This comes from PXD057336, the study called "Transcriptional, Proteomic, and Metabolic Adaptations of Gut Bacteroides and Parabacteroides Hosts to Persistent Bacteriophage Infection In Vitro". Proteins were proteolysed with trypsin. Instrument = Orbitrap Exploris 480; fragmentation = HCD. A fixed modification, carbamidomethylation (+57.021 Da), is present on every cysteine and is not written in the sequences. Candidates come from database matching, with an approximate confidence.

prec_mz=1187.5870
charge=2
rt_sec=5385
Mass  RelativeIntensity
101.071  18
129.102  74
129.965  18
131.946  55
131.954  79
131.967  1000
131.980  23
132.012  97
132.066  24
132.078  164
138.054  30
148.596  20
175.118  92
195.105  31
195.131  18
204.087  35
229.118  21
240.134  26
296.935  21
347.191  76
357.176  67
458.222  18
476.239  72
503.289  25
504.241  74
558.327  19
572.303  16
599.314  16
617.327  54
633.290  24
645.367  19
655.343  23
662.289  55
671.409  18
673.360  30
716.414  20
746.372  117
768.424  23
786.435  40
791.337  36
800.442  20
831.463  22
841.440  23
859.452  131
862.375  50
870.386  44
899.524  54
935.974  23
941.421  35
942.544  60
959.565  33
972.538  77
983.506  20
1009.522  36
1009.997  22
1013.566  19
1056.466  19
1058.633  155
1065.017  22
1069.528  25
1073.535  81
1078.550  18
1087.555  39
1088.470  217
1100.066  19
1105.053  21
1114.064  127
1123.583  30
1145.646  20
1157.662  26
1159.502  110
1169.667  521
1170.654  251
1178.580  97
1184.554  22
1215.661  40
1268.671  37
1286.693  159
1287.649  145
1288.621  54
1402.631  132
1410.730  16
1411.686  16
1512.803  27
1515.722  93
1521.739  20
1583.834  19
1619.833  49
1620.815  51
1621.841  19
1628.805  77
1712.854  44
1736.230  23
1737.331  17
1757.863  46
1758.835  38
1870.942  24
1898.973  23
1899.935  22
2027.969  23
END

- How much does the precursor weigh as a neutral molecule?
  Neutral mass: 2373.159 Da; formula: (m/z − 1.00728) × 2.

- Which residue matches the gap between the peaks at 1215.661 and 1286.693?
  The two peaks differ by 71.032; this matches alanine (A), residue mass 71.037.

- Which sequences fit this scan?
  LDQFLELIDKAPEAEGEEKAE
How sure: near certain

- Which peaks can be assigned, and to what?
  imm. Q = 101.071; b2 = 229.118; y3 = 347.191; b3 = 357.176; y4-H2O = 458.222; y4 = 476.239; internal FLEL = 503.289; b4 = 504.241; b5-H2O = 599.314; b5 = 617.327; y6 = 662.289; b6 = 746.372; y7 = 791.337; a7 = 831.463; b7-H2O = 841.440; b7 = 859.452; y8 = 862.375; y17^2 = 935.974; b8 = 972.538; y18^2 = 1009.522; y19-NH3^2 = 1065.017; b19-H2O^2 = 1069.528; y19^2 = 1073.535; b19^2 = 1078.550; b9 = 1087.555; y10 = 1088.470; b20-H2O^2 = 1105.053; b20^2 = 1114.064; y11 = 1159.502; precursor-H2O^2 = 1178.580; b10 = 1215.661; b11-H2O = 1268.671; b11 = 1286.693; y13 = 1402.631; b13 = 1512.803; y14 = 1515.722; b14 = 1583.834; y15 = 1628.805; b15 = 1712.854; y16 = 1757.863; y17 = 1870.942; b17 = 1898.973; b18 = 2027.969

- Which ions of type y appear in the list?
  y3, y4, y6, y7, y8, y10, y11, y13, y14, y15, y16, y17, y18 and y19.